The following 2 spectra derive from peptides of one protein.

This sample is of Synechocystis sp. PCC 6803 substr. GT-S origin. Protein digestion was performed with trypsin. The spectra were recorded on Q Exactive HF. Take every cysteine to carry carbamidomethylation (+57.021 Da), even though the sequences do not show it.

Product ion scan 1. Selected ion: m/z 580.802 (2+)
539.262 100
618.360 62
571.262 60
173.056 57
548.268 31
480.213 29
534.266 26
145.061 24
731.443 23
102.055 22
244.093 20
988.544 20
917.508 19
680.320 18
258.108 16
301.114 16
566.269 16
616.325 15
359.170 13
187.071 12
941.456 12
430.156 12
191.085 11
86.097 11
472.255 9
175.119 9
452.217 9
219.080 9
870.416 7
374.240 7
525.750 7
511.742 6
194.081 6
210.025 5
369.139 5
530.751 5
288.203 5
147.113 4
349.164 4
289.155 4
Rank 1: [Carbamyl]-EAGELPFNIK
How sure: high, 90%
Other candidates: none close
Peaks accounted for:
539.262 100 ?
618.360 62 y5
571.262 60 ?
173.056 57 b1
548.268 31 ?
480.213 29 ?
534.266 26 ?
145.061 24 a1
731.443 23 y6
102.055 22 immonium E
244.093 20 b2
988.544 20 y9
917.508 19 y8
680.320 18 ?
258.108 16 internal AGE
301.114 16 b3
566.269 16 ?
616.325 15 ?
359.170 13 internal PFN
187.071 12 ?
941.456 12 ?
430.156 12 b4
191.085 11 ?
86.097 11 immonium L/I
472.255 9 internal LPFN
175.119 9 ?
452.217 9 ?
219.080 9 ?
870.416 7 ?
374.240 7 y3
525.750 7 ?
511.742 6 ?
194.081 6 ?
210.025 5 ?
369.139 5 ?
530.751 5 ?
288.203 5 ?
147.113 4 y1
349.164 4 ?
289.155 4 ?

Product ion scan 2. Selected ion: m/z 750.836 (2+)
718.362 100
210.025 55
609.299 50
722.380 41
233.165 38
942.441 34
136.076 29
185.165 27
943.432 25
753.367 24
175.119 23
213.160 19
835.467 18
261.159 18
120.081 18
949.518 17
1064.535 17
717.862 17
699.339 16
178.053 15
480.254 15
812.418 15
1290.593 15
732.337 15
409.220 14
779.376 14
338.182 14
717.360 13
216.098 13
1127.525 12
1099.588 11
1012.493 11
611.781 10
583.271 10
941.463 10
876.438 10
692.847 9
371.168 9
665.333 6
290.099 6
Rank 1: SSDM[Oxidation]DNLIEAAYR
How sure: very high, 99%
Other candidates: none close
Peaks accounted for:
718.362 100 ?
210.025 55 ?
609.299 50 y5
722.380 41 y6
233.165 38 ?
942.441 34 ?
136.076 29 immonium Y
185.165 27 ?
943.432 25 ?
753.367 24 ?
175.119 23 y1
213.160 19 ?
835.467 18 y7
261.159 18 ?
120.081 18 ?
949.518 17 y8
1064.535 17 y9
717.862 17 ?
699.339 16 ?
178.053 15 ?
480.254 15 y4
812.418 15 ?
1290.593 15 ?
732.337 15 ?
409.220 14 y3
779.376 14 ?
338.182 14 y2
717.360 13 ?
216.098 13 ?
1127.525 12 ?
1099.588 11 ?
1012.493 11 ?
611.781 10 ?
583.271 10 ?
941.463 10 ?
876.438 10 ?
692.847 9 ?
371.168 9 ?
665.333 6 ?
290.099 6 b3

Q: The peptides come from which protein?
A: Phycobilisome rod-core linker polypeptide CpcG (cpcG, P73093).

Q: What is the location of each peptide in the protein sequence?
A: SSDMDNLIEAAYR (39-51), EAGELPFNIK (168-177).

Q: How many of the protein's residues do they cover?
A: 9% of the protein: 23 of 249 residues.